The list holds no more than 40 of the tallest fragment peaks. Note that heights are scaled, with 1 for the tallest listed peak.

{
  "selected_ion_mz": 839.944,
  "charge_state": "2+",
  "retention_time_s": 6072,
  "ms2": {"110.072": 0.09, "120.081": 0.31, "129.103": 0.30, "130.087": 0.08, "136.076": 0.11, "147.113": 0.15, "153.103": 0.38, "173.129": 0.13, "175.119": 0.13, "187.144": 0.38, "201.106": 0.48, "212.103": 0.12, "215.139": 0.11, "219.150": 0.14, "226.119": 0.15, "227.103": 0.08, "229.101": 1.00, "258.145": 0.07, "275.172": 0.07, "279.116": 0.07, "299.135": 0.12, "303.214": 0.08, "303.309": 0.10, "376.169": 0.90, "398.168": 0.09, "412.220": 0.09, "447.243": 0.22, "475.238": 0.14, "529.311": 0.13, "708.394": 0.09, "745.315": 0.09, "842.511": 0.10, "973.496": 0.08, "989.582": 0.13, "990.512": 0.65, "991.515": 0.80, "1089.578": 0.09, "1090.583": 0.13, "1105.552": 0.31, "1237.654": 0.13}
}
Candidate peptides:
- TIPMFVPESTSTLQK: probable, 90%
Molecular formula: C75H123N17O24S
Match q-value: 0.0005
Protein match: B9 domain-containing protein 1 (B9d1, Q9R1S0)
Location: 118-132
Taxon: Mus musculus
Stretches of unproven order: T1-I2, P3-F5, P7-L13
Peak assignments:
120.081  F immonium
129.103  y1-H2O
130.087  y1-NH3
147.113  y1
187.144  a2
215.139  b2
258.145  y2-NH3
275.172  y2
376.169  int(PMF)
475.238  int(PMFV)
990.512  y9
991.515  y9 M+1
1089.578  y10

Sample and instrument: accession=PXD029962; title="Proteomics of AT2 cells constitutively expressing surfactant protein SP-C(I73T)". The sample derives from Mus musculus. The sample: strain: C57BL/6J; material: isolated lung alveolar type 2 cells; genotype: Sftpc I73T knock-in (I73T/CreERT). Protein digestion was performed with trypsin. Tandem mass spectra were obtained on Q Exactive HF by means of HCD fragmentation.